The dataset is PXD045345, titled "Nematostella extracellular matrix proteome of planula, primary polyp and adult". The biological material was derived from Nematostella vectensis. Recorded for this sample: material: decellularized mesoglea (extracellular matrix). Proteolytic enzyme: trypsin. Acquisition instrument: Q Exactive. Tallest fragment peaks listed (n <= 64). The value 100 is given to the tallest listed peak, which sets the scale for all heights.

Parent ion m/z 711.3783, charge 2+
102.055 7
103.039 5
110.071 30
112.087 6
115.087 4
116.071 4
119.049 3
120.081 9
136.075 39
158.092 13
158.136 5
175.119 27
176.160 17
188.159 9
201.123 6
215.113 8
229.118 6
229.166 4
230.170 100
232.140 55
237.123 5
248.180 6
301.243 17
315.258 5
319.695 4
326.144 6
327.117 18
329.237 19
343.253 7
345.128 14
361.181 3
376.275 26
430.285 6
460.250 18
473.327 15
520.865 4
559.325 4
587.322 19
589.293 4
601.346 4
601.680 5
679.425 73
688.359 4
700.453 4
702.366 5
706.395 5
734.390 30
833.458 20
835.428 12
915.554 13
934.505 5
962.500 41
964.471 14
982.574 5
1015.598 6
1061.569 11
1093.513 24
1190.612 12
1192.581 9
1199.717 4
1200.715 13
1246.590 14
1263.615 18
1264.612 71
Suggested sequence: (tmt)-VEEFVEVEGR - almost certain, 99%
Formula: C60[13C]4H101N14[15N]O21
Intensity explained: 51%
Bond coverage: 9 of 9
From protein: methylmalonyl-CoA mutase (NEMVEDRAFT_v1g238314, A7RHJ6)
Species: Nematostella vectensis
Measured neutral mass: 1420.742 Da
Marked peaks:
102.055,imm E
112.087,imm R-NH3
120.081,imm F
158.092,y1-NH3
175.119,y1
215.113,y2-NH3
230.170,whole tag
232.140,y2
301.243,a1
329.237,b1
361.181,y3
430.285,a2
460.250,y4
559.325,a3
587.322,b3
589.293,y5
688.359,y6
702.366,precursor-H2O++
706.395,a4
734.390,b4
833.458,b5
835.428,y7
934.505,a6
962.500,b6
964.471,y8
1061.569,b7
1093.513,y9
1190.612,b8